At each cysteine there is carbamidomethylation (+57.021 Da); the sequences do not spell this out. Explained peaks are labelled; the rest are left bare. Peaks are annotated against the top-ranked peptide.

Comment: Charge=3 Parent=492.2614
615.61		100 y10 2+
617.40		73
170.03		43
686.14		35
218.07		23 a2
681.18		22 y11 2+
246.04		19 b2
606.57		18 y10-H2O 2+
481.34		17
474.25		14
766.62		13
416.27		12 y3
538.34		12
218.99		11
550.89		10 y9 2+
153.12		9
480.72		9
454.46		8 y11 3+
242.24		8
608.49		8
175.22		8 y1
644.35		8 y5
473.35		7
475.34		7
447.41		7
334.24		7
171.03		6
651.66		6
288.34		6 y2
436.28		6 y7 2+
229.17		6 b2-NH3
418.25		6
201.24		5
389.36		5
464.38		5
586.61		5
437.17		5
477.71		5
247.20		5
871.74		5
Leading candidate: NMEQTVKDLQLR
Reliability: near certain
Molecular formula: C61H107N19O21S | Calculated mass: 1473.7610 Da | Precursor error: +1.0 ppm | Intensity explained: 42% | Cleavages seen: 8 of 11 | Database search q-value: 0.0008 | Organism: Mus musculus | Neutral mass: 1473.762 Da | Stretches of unproven order: Q4-T5, V6-K7, D8-L9

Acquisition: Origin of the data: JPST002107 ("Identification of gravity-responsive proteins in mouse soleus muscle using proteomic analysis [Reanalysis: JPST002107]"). In terms of species, the sample is from Mus musculus. Protease: trypsin. Spectra were recorded on LTQ Orbitrap Elite using CID fragmentation. Fragment tolerance: 0.5 m/z.